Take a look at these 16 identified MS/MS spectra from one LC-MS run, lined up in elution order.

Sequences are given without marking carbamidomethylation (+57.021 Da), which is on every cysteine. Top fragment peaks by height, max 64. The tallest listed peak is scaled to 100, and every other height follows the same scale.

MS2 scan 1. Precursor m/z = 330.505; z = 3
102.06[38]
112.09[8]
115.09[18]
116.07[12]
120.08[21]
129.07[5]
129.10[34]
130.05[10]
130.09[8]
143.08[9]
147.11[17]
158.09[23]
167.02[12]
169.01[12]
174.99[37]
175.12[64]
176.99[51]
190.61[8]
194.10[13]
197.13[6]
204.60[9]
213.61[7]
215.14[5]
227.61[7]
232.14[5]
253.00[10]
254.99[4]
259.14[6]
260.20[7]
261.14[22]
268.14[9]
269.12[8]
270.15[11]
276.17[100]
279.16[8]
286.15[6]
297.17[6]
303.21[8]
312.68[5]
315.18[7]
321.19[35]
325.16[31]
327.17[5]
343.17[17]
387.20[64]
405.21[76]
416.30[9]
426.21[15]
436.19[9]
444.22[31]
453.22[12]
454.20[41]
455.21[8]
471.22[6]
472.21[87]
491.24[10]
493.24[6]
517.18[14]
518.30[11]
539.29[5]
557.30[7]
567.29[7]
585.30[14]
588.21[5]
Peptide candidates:
  ERGELETR (prob. 0.99)
Peak assignments: 102.06 -> a1 | 112.09 -> immonium R-NH3 | 158.09 -> y1-NH3 | 175.12 -> y1 | 194.10 -> y3-H2O^2 | 227.61 -> b4-H2O^2 | 259.14 -> y2-NH3 | 268.14 -> b2-H2O | 269.12 -> b2-NH3 | 276.17 -> y2 | 286.15 -> b2 | 315.18 -> a3 | 325.16 -> b3-H2O | 343.17 -> b3 | 387.20 -> y3-H2O | 405.21 -> y3 | 444.22 -> a4 | 454.20 -> b4-H2O | 472.21 -> b4 | 518.30 -> y4 | 557.30 -> a5 | 567.29 -> b5-H2O | 585.30 -> b5

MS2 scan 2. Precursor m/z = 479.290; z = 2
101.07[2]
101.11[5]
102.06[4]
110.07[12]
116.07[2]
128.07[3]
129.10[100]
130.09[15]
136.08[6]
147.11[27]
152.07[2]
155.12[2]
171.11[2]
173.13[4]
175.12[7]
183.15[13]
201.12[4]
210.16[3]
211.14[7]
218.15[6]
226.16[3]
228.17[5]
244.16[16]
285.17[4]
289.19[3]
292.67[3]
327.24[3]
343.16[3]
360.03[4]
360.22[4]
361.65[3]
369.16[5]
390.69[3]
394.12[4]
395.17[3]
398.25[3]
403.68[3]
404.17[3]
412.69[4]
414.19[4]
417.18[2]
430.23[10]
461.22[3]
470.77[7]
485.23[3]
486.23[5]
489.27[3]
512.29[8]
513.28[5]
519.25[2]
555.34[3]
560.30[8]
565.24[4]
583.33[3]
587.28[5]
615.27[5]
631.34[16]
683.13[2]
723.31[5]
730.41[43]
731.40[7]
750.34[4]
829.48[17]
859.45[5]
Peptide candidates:
  KVVAAEAAAK (prob. 0.99)
Peak assignments: 101.11 -> a1 | 102.06 -> immonium E | 129.10 -> y1-H2O | 130.09 -> y1-NH3 | 147.11 -> y1 | 201.12 -> y2-NH3 | 210.16 -> b2-H2O | 211.14 -> b2-NH3 | 218.15 -> y2 | 226.16 -> b5-H2O^2 | 228.17 -> b2 | 289.19 -> y3 | 327.24 -> b3 | 343.16 -> int(AAEA) | 360.22 -> y4 | 470.77 -> p-NH3^2 | 489.27 -> y5 | 560.30 -> y6 | 631.34 -> y7 | 730.41 -> y8 | 829.48 -> y9

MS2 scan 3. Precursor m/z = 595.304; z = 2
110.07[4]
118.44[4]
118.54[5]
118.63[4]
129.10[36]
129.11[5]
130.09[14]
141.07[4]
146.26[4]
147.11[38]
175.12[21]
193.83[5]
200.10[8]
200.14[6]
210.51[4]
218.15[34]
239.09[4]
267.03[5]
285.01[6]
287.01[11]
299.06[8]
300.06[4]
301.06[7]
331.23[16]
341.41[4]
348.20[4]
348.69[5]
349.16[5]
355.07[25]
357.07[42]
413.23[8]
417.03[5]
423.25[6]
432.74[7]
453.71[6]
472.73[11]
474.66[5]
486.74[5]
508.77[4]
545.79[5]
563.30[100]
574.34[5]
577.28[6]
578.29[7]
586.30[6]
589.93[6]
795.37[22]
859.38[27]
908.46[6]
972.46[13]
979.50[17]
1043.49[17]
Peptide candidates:
  AQGRPM(ox)SDIAK (prob. 0.99)
Peak assignments: 129.10 -> y1-H2O | 130.09 -> y1-NH3 | 147.11 -> y1 | 200.10 -> b2 | 200.14 -> y2-H2O | 218.15 -> y2 | 331.23 -> y3 | 413.23 -> b4 | 486.74 -> b9^2 | 563.30 -> p-CH4SO^2 | 586.30 -> p-H2O^2 | 859.38 -> b8 | 908.46 -> b9-CH4SO | 972.46 -> b9 | 979.50 -> b10-CH4SO | 1043.49 -> b10

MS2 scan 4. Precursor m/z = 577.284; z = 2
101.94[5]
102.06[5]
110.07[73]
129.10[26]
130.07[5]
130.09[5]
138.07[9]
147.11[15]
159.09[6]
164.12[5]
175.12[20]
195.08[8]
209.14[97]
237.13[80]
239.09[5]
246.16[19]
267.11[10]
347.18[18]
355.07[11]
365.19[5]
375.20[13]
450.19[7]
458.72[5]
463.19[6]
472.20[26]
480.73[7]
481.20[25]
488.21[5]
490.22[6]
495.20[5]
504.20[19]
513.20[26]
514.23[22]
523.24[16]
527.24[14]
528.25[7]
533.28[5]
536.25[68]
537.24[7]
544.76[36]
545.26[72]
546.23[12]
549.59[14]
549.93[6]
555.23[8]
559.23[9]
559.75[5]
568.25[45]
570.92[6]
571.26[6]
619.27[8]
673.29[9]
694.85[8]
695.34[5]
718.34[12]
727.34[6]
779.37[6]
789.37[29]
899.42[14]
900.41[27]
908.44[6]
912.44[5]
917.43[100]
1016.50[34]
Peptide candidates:
  HVQAVEDEAR (prob. 0.99)
Peak assignments: 102.06 -> immonium E | 110.07 -> immonium H | 175.12 -> y1 | 209.14 -> a2 | 237.13 -> b2 | 246.16 -> y2 | 347.18 -> b3-H2O | 365.19 -> b3 | 375.20 -> y3 | 490.22 -> y4 | 619.27 -> y5 | 718.34 -> y6 | 779.37 -> b7 | 789.37 -> y7 | 899.42 -> y8-H2O | 900.41 -> y8-NH3 | 917.43 -> y8 | 1016.50 -> y9

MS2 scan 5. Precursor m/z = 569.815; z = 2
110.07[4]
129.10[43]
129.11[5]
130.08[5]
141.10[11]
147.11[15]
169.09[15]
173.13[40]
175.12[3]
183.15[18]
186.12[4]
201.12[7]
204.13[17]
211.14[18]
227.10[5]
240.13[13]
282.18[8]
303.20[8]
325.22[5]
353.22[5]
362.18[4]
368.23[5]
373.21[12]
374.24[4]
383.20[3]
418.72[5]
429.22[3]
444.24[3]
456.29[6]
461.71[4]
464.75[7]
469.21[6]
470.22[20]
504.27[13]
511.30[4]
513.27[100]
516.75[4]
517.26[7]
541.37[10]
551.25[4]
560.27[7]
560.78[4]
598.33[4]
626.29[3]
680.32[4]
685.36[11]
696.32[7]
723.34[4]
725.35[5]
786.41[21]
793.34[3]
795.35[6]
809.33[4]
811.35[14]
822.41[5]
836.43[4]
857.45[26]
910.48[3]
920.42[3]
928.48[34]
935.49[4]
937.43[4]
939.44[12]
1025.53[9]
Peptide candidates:
  LPAATSSHAVGK (prob. 0.99)
Peak assignments: 110.07 -> immonium H | 130.08 -> y1-NH3 | 147.11 -> y1 | 183.15 -> a2 | 186.12 -> y2-H2O | 204.13 -> y2 | 211.14 -> b2 | 240.13 -> int(PAA) | 282.18 -> b3 | 303.20 -> y3 | 325.22 -> a4 | 353.22 -> b4 | 374.24 -> y4 | 383.20 -> b8^2 | 418.72 -> b9^2 | 429.22 -> y9^2 | 464.75 -> y10^2 | 504.27 -> y11-H2O^2 | 511.30 -> y5 | 513.27 -> y11^2 | 598.33 -> y6 | 685.36 -> y7 | 786.41 -> y8 | 836.43 -> b9 | 857.45 -> y9 | 910.48 -> y10-H2O | 928.48 -> y10 | 935.49 -> b10 | 1025.53 -> y11

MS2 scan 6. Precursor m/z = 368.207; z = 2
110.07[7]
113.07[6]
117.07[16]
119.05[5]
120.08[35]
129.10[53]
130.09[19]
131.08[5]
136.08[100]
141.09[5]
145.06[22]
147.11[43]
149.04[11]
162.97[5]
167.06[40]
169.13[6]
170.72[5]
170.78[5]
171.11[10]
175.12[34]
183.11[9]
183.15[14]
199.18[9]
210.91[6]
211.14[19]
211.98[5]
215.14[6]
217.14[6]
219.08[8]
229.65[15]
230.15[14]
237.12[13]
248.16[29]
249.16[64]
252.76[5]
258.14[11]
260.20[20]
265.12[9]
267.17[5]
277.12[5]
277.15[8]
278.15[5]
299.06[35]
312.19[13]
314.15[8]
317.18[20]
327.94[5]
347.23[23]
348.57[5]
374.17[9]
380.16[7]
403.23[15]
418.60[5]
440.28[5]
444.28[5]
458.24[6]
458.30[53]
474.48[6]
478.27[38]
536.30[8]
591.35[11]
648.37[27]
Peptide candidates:
  SGLMSLK (prob. 0.99)
Peak assignments: 117.07 -> a2 | 129.10 -> y1-H2O | 130.09 -> y1-NH3 | 145.06 -> b2 | 147.11 -> y1 | 230.15 -> a3 | 258.14 -> b3 | 260.20 -> y2 | 347.23 -> y3 | 478.27 -> y4 | 591.35 -> y5 | 648.37 -> y6

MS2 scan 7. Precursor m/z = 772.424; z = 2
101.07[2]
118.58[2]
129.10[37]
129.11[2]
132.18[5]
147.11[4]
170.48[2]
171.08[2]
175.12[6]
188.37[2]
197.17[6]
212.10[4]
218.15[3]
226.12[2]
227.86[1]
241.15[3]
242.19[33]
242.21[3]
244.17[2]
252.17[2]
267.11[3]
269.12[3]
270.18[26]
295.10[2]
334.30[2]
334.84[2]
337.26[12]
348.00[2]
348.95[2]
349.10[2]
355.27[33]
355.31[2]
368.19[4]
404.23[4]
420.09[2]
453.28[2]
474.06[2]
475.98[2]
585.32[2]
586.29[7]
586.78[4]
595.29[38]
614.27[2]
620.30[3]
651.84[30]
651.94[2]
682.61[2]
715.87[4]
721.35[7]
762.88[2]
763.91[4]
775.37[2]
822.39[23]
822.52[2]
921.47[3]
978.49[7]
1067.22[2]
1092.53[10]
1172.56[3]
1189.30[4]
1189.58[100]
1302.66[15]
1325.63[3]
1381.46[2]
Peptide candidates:
  LKLPNGVTTSEQTR (prob. 0.99)
Peak assignments: 101.07 -> immonium Q | 175.12 -> y1 | 212.10 -> int(PN) | 242.19 -> b2 | 269.12 -> int(PNG) | 337.26 -> b3-H2O | 355.27 -> b3 | 368.19 -> int(PNGV) | 404.23 -> y3 | 453.28 -> int(KLPN) | 586.29 -> y11-H2O^2 | 586.78 -> y11-NH3^2 | 595.29 -> y11^2 | 620.30 -> y5 | 651.84 -> y12^2 | 715.87 -> y13^2 | 721.35 -> y6 | 763.91 -> p-NH3^2 | 822.39 -> y7 | 921.47 -> y8 | 978.49 -> y9 | 1092.53 -> y10 | 1172.56 -> y11-NH3 | 1189.58 -> y11 | 1302.66 -> y12

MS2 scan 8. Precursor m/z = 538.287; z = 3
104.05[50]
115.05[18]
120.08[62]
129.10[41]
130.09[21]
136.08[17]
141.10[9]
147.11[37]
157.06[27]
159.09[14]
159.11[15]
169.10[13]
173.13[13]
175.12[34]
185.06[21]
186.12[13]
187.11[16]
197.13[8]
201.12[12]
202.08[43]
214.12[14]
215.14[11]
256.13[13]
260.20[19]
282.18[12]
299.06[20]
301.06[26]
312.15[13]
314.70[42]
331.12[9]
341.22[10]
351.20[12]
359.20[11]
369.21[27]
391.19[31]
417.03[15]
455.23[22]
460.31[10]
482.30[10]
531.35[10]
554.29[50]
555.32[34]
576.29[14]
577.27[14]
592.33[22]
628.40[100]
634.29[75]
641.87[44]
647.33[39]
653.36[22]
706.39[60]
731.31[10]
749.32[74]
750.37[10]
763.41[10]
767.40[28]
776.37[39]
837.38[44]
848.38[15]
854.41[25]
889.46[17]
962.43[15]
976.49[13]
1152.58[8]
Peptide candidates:
  SNEVRPNGMPASLIK (prob. 0.99)
Peak assignments: 104.05 -> immonium M | 129.10 -> y1-H2O | 130.09 -> y1-NH3 | 147.11 -> y1 | 185.06 -> b2-NH3 | 202.08 -> b2 | 256.13 -> int(PAS) | 260.20 -> y2 | 314.70 -> y6^2 | 331.12 -> b3 | 369.21 -> int(PASL) | 460.31 -> y4 | 531.35 -> y5 | 577.27 -> b11^2 | 592.33 -> y11^2 | 628.40 -> y6 | 641.87 -> y12^2 | 706.39 -> y13^2 | 763.41 -> y14^2 | 837.38 -> b8-NH3 | 854.41 -> b8
Another precursor seems to contribute: KNPDVVNVDGWSER, 3+, precursor 538.93. Ions: 175.12 -> y1 | 391.19 -> y3 | 455.23 -> b4 | 554.29 -> b5 | 634.29 -> y5 | 653.36 -> b6 | 749.32 -> y6 | 767.40 -> b7 | 962.43 -> y8

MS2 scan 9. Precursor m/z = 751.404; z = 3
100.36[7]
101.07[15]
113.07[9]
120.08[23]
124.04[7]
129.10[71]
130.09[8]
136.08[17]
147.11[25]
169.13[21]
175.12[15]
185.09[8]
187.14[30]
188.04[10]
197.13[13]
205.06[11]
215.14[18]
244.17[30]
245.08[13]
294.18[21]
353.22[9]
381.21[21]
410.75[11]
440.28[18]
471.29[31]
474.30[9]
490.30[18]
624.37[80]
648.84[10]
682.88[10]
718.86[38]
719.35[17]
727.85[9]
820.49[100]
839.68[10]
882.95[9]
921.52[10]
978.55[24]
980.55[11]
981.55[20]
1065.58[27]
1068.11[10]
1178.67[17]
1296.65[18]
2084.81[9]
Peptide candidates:
  TLKQPASGSGM(ox)LSGTPVPSPVPK (prob. 0.90)
Peak assignments: 101.07 -> immonium Q | 129.10 -> y1-H2O | 130.09 -> y1-NH3 | 147.11 -> y1 | 185.09 -> int(PS) | 187.14 -> a2 | 197.13 -> b2-H2O | 205.06 -> int(GM(ox)) | 215.14 -> b2 | 244.17 -> y2 | 294.18 -> int(PVP) | 353.22 -> y7-H2O^2 | 381.21 -> int(PVPS) | 410.75 -> y8^2 | 440.28 -> y4 | 471.29 -> b4 | 624.37 -> y6 | 820.49 -> y8 | 882.95 -> y19-NH3^2 | 978.55 -> y10 | 1065.58 -> y11 | 1178.67 -> y12

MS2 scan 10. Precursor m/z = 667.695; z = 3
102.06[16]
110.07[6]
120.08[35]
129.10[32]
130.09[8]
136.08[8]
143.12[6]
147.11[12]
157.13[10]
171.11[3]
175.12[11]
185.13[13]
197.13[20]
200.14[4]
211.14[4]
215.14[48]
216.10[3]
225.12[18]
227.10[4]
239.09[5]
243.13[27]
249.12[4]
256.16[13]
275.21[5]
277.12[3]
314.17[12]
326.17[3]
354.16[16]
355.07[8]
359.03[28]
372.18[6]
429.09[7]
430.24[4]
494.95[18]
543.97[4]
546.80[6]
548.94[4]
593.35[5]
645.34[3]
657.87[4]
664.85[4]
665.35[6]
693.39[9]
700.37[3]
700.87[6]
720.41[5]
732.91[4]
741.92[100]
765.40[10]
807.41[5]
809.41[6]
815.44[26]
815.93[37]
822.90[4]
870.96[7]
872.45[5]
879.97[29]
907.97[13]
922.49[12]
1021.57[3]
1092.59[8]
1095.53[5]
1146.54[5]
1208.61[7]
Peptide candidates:
  EIEFPAEVRPTESQLKK (prob. 0.99)
Peak assignments: 102.06 -> a1 | 120.08 -> immonium F | 129.10 -> y1-H2O | 130.09 -> y1-NH3 | 147.11 -> y1 | 215.14 -> a2 | 216.10 -> int(SQ) | 225.12 -> b2-H2O | 243.13 -> b2 | 249.12 -> int(EF-CO) | 275.21 -> y2 | 277.12 -> int(EF) | 354.16 -> b3-H2O | 372.18 -> b3 | 543.97 -> y14^3 | 593.35 -> y10^2 | 657.87 -> y11^2 | 693.39 -> y12^2 | 732.91 -> y13-H2O^2 | 741.92 -> y13^2 | 815.44 -> y14^2 | 870.96 -> y15-H2O^2 | 879.97 -> y15^2
Another precursor seems to contribute: LEAVLDVYEKR, 2+, precursor 667.87. Ions: 175.12 -> y1 | 314.17 -> b3 | 809.41 -> y6 | 922.49 -> y7 | 1021.57 -> y8

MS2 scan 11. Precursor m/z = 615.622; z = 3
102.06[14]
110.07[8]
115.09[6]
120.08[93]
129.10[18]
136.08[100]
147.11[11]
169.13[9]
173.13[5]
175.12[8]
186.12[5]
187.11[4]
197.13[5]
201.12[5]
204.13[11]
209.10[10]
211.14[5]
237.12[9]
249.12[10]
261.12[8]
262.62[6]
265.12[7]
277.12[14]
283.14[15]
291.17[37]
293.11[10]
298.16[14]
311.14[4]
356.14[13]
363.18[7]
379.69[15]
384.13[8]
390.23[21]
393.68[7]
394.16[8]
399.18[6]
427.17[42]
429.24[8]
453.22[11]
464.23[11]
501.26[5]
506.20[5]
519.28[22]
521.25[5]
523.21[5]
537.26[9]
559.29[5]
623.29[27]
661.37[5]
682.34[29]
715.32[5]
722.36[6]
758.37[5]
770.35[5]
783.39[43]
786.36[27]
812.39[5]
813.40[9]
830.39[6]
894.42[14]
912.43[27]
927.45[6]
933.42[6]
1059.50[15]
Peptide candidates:
  AM(ox)HAPVYFETYEVSGK (prob. 0.99)
Peak assignments: 102.06 -> immonium E | 110.07 -> immonium H | 120.08 -> immonium F | 129.10 -> y1-H2O | 136.08 -> immonium Y | 147.11 -> y1 | 169.13 -> int(PV-CO) | 186.12 -> y2-H2O | 187.11 -> y2-NH3 | 197.13 -> int(PV) | 204.13 -> y2 | 209.10 -> int(HA) | 237.12 -> int(TY-CO) | 249.12 -> int(FE-CO) | 262.62 -> b5^2 | 265.12 -> int(TY) | 277.12 -> int(FE) | 283.14 -> int(YF-CO) | 291.17 -> y3 | 293.11 -> int(YE) | 311.14 -> int(YF) | 356.14 -> b3 | 363.18 -> b4-CH4SO | 390.23 -> y4 | 393.68 -> b7^2 | 394.16 -> int(ETY) | 399.18 -> a4 | 427.17 -> b4 | 501.26 -> y5-H2O | 519.28 -> y5 | 521.25 -> y9-H2O^2 | 523.21 -> int(ETYE) | 623.29 -> b6 | 682.34 -> y6 | 722.36 -> b7-CH4SO | 783.39 -> y7 | 786.36 -> b7 | 894.42 -> y8-H2O | 912.43 -> y8 | 933.42 -> b8 | 1059.50 -> y9

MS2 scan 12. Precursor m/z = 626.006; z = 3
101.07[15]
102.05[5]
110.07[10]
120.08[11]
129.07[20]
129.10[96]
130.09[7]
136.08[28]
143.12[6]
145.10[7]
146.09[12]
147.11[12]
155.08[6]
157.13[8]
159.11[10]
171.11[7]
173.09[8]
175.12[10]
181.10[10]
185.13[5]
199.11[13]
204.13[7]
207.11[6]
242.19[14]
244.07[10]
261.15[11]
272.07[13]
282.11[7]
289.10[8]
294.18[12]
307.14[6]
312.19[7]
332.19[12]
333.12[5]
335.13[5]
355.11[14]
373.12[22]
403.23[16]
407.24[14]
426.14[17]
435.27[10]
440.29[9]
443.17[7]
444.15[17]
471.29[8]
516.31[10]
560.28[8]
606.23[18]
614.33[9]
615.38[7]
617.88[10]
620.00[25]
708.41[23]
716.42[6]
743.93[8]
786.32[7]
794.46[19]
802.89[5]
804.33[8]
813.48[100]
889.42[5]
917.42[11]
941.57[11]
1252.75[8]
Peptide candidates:
  QCTAYPTLKPTVLAAGGK (prob. 0.99)
Peak assignments: 101.07 -> a1 | 129.07 -> int(AG) | 129.10 -> y1-H2O | 130.09 -> y1-NH3 | 136.08 -> immonium Y | 145.10 -> int(TA-CO) | 147.11 -> y1 | 155.08 -> int(TA-H2O) | 157.13 -> int(LA-CO) | 171.11 -> int(PT-CO) | 173.09 -> int(TA) | 181.10 -> int(PT-H2O) | 185.13 -> int(LA) | 199.11 -> int(PT) | 204.13 -> y2 | 242.19 -> int(LK) | 261.15 -> y3 | 272.07 -> b2-NH3 | 289.10 -> b2 | 294.18 -> int(PTL-H2O) | 312.19 -> int(PTL) | 332.19 -> y4 | 333.12 -> int(CTA) | 373.12 -> b3-NH3 | 403.23 -> y5 | 407.24 -> y9^2 | 440.29 -> int(PTLK) | 443.17 -> b4-H2O | 444.15 -> b4-NH3 | 471.29 -> y10^2 | 516.31 -> y6 | 606.23 -> b5-H2O | 615.38 -> y7 | 617.88 -> y13-H2O^2 | 620.00 -> p-H2O^3 | 708.41 -> y14^2 | 716.42 -> y8 | 743.93 -> y15^2 | 794.46 -> y16^2 | 804.33 -> b7-H2O | 813.48 -> y9 | 917.42 -> b8-H2O | 941.57 -> y10 | 1252.75 -> y13

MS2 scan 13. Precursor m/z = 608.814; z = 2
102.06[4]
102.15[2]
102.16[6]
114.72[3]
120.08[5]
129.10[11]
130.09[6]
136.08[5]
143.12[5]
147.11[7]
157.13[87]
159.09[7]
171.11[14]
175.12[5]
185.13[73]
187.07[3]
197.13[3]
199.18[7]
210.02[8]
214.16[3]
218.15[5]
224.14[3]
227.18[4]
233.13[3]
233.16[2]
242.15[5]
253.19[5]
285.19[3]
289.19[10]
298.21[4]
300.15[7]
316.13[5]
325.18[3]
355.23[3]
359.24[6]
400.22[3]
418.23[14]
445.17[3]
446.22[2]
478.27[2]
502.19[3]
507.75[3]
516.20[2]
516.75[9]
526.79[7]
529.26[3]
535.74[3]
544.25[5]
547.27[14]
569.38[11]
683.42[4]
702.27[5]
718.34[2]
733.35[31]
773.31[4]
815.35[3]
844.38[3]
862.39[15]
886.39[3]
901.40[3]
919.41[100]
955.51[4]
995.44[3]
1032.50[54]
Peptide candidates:
  ALLGEWEEAAK (prob. 0.99)
Peak assignments: 102.06 -> immonium E | 129.10 -> y1-H2O | 130.09 -> y1-NH3 | 143.12 -> int(LG-CO) | 147.11 -> y1 | 157.13 -> a2 | 159.09 -> immonium W | 171.11 -> int(LG) | 185.13 -> b2 | 187.07 -> int(GE) | 199.18 -> int(LL-CO) | 218.15 -> y2 | 227.18 -> int(LL) | 289.19 -> y3 | 298.21 -> b3 | 300.15 -> int(LGE) | 316.13 -> int(EW) | 355.23 -> b4 | 400.22 -> y4-H2O | 418.23 -> y4 | 445.17 -> int(EWE) | 502.19 -> int(GEWE) | 507.75 -> y9-H2O^2 | 516.75 -> y9^2 | 529.26 -> y5-H2O | 547.27 -> y5 | 733.35 -> y6 | 844.38 -> y7-H2O | 862.39 -> y7 | 901.40 -> y8-H2O | 919.41 -> y8 | 1032.50 -> y9

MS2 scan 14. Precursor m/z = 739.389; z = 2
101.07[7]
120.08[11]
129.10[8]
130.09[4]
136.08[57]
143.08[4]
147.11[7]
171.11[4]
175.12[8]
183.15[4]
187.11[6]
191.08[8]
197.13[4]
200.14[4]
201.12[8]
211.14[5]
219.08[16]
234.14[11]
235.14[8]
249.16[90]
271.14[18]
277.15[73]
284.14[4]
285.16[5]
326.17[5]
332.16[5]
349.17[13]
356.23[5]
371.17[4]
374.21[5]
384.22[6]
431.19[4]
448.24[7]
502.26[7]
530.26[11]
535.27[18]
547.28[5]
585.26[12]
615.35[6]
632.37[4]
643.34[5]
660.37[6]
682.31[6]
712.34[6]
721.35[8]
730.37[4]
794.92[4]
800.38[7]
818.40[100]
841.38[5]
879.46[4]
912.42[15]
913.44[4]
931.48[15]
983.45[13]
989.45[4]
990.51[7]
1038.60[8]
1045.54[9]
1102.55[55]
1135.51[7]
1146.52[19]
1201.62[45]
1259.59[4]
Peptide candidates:
  LYVGNLPWSVDSK (prob. 0.99)
Peak assignments: 129.10 -> y1-H2O | 130.09 -> y1-NH3 | 136.08 -> immonium Y | 147.11 -> y1 | 183.15 -> int(LP-CO) | 187.11 -> int(SV) | 211.14 -> int(LP) | 234.14 -> y2 | 249.16 -> a2 | 271.14 -> int(VGN) | 277.15 -> b2 | 284.14 -> int(PW) | 285.16 -> int(GNL) | 349.17 -> y3 | 371.17 -> int(PWS) | 384.22 -> int(VGNL) | 448.24 -> y4 | 530.26 -> b5-NH3 | 535.27 -> y5 | 547.28 -> b5 | 585.26 -> int(PWSVD) | 643.34 -> b6-NH3 | 660.37 -> b6 | 721.35 -> y6 | 800.38 -> y7-H2O | 818.40 -> y7 | 931.48 -> y8 | 1102.55 -> y10 | 1201.62 -> y11

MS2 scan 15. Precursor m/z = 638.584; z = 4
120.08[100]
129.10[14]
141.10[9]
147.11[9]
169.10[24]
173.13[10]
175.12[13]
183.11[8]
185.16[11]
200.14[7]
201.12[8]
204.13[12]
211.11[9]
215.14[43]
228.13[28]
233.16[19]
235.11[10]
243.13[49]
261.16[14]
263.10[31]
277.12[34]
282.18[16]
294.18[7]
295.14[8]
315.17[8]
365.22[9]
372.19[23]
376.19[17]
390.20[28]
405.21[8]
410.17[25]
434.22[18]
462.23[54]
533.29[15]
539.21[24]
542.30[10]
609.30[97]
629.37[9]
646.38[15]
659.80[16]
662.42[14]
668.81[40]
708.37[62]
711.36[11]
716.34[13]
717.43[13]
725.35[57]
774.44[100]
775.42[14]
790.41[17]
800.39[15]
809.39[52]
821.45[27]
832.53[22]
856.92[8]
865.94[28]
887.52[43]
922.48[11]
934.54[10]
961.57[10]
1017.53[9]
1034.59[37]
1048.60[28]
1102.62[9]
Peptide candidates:
  EDKQPGHLTTNDLPALLVFGTER (prob. 0.90)
Peak assignments: 120.08 -> immonium F | 141.10 -> int(PA-CO) | 169.10 -> int(PA) | 175.12 -> y1 | 215.14 -> int(LT) | 282.18 -> int(LPA) | 405.21 -> y3 | 462.23 -> y4 | 609.30 -> y5 | 659.80 -> b12-H2O^2 | 668.81 -> b12^2 | 708.37 -> y6 | 716.34 -> b13-H2O^2 | 725.35 -> b13^2 | 800.39 -> b15-H2O^2 | 809.39 -> b15^2 | 821.45 -> y7 | 856.92 -> b16-H2O^2 | 865.94 -> b16^2 | 922.48 -> b17^2 | 934.54 -> y8 | 1017.53 -> y19-NH3^2 | 1102.62 -> y10

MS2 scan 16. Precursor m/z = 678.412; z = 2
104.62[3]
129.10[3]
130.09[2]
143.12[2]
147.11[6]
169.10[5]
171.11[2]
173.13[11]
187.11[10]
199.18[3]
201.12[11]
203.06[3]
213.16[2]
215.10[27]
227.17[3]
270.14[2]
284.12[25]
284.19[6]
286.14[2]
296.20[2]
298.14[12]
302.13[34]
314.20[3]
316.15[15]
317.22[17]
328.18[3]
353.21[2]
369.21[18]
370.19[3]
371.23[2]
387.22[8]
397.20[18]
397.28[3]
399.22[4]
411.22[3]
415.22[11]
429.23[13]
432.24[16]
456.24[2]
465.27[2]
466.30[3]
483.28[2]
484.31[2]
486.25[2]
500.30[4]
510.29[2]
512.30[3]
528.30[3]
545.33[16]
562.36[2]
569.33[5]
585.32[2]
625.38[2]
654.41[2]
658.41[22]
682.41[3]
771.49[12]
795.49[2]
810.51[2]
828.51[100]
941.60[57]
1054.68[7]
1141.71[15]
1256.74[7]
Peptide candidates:
  VDSLLGLLIDGLK (prob. 0.99)
Peak assignments: 129.10 -> y1-H2O | 130.09 -> y1-NH3 | 143.12 -> int(LG-CO) | 147.11 -> y1 | 171.11 -> int(LG) | 173.13 -> int(SL-CO) | 187.11 -> a2 | 199.18 -> int(LL-CO) | 201.12 -> int(SL) | 203.06 -> int(DS) | 215.10 -> b2 | 227.17 -> int(LL) | 284.12 -> b3-H2O | 284.19 -> int(LLG) | 286.14 -> int(IDG) | 296.20 -> int(SLL-H2O) | 298.14 -> int(DSL-H2O) | 302.13 -> b3 | 314.20 -> int(SLL) | 316.15 -> int(DSL) | 317.22 -> y3 | 371.23 -> int(SLLG) | 387.22 -> a4 | 397.20 -> b4-H2O | 397.28 -> int(LLGL) | 399.22 -> int(LIDG) | 415.22 -> b4 | 429.23 -> int(DSLL) | 432.24 -> y4 | 500.30 -> a5 | 510.29 -> b5-H2O | 528.30 -> b5 | 545.33 -> y5 | 562.36 -> y11-H2O^2 | 585.32 -> b6 | 658.41 -> y6 | 771.49 -> y7 | 810.51 -> y8-H2O | 828.51 -> y8 | 941.60 -> y9 | 1054.68 -> y10 | 1141.71 -> y11 | 1256.74 -> y12

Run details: Sample species: Marchantia polymorpha. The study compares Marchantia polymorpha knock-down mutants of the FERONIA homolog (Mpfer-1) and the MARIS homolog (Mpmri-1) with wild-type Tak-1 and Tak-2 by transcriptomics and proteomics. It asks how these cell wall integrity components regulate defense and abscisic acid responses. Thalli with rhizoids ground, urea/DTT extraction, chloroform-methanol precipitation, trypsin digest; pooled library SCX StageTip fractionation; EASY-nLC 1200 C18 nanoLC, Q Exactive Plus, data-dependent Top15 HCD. Sample conditions: run type: fraction series; material: thallus with rhizoids; pooled conditions: Tak-1, Tak-2, Mpfer-1, Mpmri-1; extract: strong cation exchange fractionation; fraction: SCX fraction 8. Protein cleavage by trypsin. Instrument = Q Exactive Plus; fragmentation = HCD.